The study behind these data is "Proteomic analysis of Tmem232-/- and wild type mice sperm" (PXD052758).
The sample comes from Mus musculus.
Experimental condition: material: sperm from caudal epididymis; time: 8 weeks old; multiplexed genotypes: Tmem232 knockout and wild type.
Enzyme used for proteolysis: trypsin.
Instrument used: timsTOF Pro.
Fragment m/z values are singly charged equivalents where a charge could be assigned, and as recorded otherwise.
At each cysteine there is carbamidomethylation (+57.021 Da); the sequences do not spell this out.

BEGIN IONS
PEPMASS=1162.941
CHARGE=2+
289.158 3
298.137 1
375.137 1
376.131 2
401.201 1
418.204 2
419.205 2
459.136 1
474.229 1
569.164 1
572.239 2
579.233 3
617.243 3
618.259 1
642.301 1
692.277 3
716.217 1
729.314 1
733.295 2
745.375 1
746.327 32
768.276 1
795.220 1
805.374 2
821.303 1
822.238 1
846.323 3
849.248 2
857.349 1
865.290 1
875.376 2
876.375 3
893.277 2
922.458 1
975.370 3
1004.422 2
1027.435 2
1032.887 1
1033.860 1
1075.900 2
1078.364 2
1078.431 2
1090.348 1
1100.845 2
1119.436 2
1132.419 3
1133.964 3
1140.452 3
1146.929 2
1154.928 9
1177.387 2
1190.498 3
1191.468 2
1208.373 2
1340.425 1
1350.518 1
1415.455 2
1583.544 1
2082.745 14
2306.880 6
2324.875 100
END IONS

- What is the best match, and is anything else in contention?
  LECVDNDECADEEPACEGGR
Confidence: near certain, 99%

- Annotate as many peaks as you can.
  y3 289.158
y4 418.204
y7 746.327
b7 846.323
y8-H2O 857.349
y8 875.376
b8 975.370
y9 1004.422
y18-H2O^2 1032.887
y10 1119.436
y11 1190.498
y12 1350.518
y18 2082.745
precursor 2324.875